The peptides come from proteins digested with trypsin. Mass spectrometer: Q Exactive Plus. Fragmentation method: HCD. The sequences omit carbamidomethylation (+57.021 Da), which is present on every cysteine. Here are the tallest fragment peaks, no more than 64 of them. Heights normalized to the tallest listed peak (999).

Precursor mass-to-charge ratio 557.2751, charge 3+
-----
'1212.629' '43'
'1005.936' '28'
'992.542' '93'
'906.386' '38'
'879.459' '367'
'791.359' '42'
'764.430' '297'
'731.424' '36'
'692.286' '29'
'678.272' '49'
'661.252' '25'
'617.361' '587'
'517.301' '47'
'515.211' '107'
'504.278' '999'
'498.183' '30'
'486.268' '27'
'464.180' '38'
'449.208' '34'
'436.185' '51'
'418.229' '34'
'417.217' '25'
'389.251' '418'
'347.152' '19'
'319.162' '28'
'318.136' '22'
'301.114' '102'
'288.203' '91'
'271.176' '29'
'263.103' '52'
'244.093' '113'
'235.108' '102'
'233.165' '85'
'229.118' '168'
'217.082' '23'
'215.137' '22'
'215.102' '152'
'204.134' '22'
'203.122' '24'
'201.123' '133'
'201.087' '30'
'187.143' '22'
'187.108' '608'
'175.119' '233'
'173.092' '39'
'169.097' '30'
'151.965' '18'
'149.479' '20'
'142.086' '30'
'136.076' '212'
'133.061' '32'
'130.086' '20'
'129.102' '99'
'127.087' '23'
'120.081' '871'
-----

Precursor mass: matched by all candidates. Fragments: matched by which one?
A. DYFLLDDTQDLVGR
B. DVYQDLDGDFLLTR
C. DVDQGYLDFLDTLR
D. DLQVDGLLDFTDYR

C
Matched b and y ions stand at 1 for A, 5 for B, 14 for C and 2 for D.

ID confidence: 0.99
Fragment assignments:
mz,ion
120.081,imm. F
136.076,imm. Y
175.119,y1
187.108,a2
187.143,internal TL-CO
201.123,internal LD-CO
215.102,b2
215.137,internal TL
217.082,internal DT
229.118,internal LD
235.108,internal DF-CO
244.093,internal DQ
263.103,internal DF
271.176,y2-NH3
288.203,y2
301.114,internal DQG
389.251,y3
464.180,internal DQGY
486.268,y4-H2O
498.183,b5-NH3
504.278,y4
515.211,b5
617.361,y5
661.252,b6-NH3
678.272,b6
764.430,y6
791.359,b7
879.459,y7
906.386,b8
992.542,y8
1212.629,y10